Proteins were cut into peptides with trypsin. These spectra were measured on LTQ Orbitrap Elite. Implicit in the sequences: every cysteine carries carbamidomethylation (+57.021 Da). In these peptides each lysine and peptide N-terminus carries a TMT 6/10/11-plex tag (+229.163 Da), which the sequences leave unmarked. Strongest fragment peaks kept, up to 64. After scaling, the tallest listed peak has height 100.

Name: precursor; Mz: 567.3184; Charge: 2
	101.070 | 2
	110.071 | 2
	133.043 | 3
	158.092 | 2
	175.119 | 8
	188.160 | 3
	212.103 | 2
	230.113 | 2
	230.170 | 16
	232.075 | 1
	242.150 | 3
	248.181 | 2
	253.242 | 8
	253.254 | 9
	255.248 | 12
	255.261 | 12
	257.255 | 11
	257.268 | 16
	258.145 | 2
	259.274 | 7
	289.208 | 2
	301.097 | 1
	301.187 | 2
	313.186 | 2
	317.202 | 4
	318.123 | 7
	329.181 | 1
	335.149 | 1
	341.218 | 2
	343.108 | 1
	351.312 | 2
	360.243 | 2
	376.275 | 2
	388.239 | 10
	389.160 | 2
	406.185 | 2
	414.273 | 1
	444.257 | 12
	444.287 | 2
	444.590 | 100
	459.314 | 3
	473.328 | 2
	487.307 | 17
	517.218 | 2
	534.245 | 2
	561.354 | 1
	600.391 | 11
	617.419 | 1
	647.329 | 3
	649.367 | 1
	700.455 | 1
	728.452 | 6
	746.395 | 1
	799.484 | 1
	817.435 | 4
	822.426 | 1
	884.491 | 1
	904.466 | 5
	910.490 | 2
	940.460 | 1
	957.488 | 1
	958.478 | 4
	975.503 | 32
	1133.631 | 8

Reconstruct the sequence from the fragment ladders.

Precursor neutral mass is 1132.622 Da (m/z 567.3184, charge state 2+).

y ladder, read from the C-terminal end, beginning with water plus a proton (19.018):
y1 175.119: +156.101 = R
y2 335.149: +160.030 = C(+57.02)
y3 406.185: +71.036 = A
y4 534.245: +128.060 = Q
y5 647.329: +113.084 = L/I
y6 746.395: +99.066 = V
y7 817.435: +71.040 = A
The gap from the last y ion to the whole peptide (MH+) is 316.19, which corresponds to S with the terminal +229.16

Start at 1.007 (a proton) and follow the b series from the N-terminus:
b1 317.202: +316.195 = S with the terminal +229.16
b2 388.239: +71.037 = A
b3 487.307: +99.068 = V
b4 600.391: +113.084 = L/I
b5 728.452: +128.061 = Q
b6 799.484: +71.032 = A
Going from the last b ion to the whole peptide (MH+ minus water): 316.13 = possibly C(+57.02) + R

With a calculated mass of 1132.623 Da, SAVLQACR is the matched peptide. These steps cannot tell L from I.

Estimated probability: 99%
Peak labels: [(487.31, "b3"), (230.17, "intact tag"), (600.39, "b4"), (388.24, "b2"), (1133.63, "p"), (175.12, "y1"), (318.12, "y2-NH3"), (728.45, "b5"), (817.44, "y7"), (317.20, "b1"), (647.33, "y5"), (133.04, "C(cam) immonium"), (459.31, "a3"), (158.09, "y1-NH3"), (360.24, "a2"), (341.22, "internal-VLQ"), (517.22, "y4-NH3"), (101.07, "Q immonium"), (534.25, "y4"), (289.21, "a1"), (406.19, "y3"), (389.16, "y3-NH3"), (313.19, "internal-LQA"), (799.48, "b6"), (335.15, "y2"), (700.46, "a5"), (746.40, "y6")]